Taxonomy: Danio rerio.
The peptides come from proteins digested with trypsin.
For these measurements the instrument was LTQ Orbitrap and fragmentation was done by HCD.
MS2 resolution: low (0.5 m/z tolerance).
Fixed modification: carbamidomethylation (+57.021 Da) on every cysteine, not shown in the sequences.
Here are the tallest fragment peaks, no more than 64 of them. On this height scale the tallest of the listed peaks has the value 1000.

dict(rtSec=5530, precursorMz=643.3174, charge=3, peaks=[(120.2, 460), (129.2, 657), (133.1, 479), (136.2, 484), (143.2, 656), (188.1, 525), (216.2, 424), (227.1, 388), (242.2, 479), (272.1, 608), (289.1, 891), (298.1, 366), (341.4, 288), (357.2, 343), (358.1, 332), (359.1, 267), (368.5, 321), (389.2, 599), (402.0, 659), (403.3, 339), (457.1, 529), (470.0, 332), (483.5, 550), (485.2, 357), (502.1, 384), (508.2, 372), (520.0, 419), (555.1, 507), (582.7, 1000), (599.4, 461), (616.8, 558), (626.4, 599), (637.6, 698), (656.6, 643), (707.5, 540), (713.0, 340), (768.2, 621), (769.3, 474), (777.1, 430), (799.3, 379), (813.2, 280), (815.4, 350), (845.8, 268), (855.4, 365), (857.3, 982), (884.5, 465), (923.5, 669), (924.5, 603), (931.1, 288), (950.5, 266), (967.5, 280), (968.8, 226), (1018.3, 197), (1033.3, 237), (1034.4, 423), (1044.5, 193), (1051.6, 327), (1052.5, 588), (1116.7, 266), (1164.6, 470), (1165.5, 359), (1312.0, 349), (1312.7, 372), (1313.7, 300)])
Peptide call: NTCQLFIQTDHLFYK
Posterior probability: 99%
PTMs: only the fixed ones
Chemical formula: C88H130N22O25S
Intensity explained: 34%
Bond coverage: 9 of 14
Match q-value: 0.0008
Precursor neutral mass: 1926.930 Da
Residues whose order the peaks leave open: N1-T2, T9-D10, H11-L12, F13-K15
Peaks accounted for: imm F 120.2, imm Y 136.2, a2 188.1, b2 216.2, y9+++ 389.2, y3 457.1, y9++ 582.7, parent-H2O+++ 637.6, y10++ 656.6, y5 707.5, y11++ 713.0, y12++ 777.1, y13++ 857.3, y7 923.5, y8-H2O 1033.3, y8 1051.6, y9 1164.6, y9 isotope 1165.5